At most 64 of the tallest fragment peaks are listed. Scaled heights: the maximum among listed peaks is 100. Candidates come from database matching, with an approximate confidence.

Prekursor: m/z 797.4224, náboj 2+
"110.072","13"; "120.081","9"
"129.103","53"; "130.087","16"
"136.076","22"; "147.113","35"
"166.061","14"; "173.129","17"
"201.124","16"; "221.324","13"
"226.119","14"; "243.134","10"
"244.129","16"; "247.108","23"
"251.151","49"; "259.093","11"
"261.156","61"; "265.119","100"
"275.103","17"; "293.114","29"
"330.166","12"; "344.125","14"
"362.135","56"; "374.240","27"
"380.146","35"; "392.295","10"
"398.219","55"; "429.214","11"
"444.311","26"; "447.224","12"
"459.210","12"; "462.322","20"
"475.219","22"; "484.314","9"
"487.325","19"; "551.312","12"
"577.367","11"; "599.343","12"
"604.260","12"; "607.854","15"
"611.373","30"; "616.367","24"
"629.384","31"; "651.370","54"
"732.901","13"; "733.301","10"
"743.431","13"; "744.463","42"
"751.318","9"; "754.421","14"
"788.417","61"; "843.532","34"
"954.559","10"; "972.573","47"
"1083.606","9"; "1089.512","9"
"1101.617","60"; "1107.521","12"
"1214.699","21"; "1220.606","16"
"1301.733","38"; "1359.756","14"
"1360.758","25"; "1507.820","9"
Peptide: EYSLEEVKELLNK
Certainty: very strong, 99%
Molecular formula: C71H116N16O25
Theoretical neutral mass: 1592.8298 Da
Error: +0.3 ppm
Matched intensity: 72%
Bonds covered: 12 of 12
Source protein: E3 ubiquitin-protein ligase RNF213 (RNF213, Q63HN8)
Protein positions: 1579-1591
Organism: Homo sapiens
Interpreted peaks: 129.10 = y1-H2O, 130.09 = y1-NH3, 136.08 = Y immonium, 147.11 = y1, 173.13 = internal SL-CO, 201.12 = internal SL, 243.13 = internal LE, 244.13 = y2-NH3, 259.09 = internal EE, 261.16 = y2, 265.12 = a2, 275.10 = b2-H2O, 293.11 = b2, 330.17 = internal SLE, 362.14 = b3-H2O, 374.24 = y3, 380.15 = b3, 459.21 = internal SLEE, 475.22 = b4-H2O, 484.31 = internal KELL, 487.33 = y4, 551.31 = y9²⁺, 599.34 = y5-NH3, 604.26 = b5-H2O, 607.85 = y10²⁺, 616.37 = y5, 651.37 = y11²⁺, 732.90 = y12²⁺, 733.30 = b6-H2O, 744.46 = y6, 751.32 = b6, 788.42 = precursor-H2O²⁺, 843.53 = y7, 954.56 = y8-H2O, 972.57 = y8, 1083.61 = y9-H2O, 1089.51 = b9-H2O, 1101.62 = y9, 1107.52 = b9, 1214.70 = y10, 1220.61 = b10, 1301.73 = y11

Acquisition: Sample source (organism): Homo sapiens. Recorded for this sample: material: kidney tissue; method: LC-MS/MS, Q Exactive HF. The protease here was trypsin. Which fragmentation method? HCD.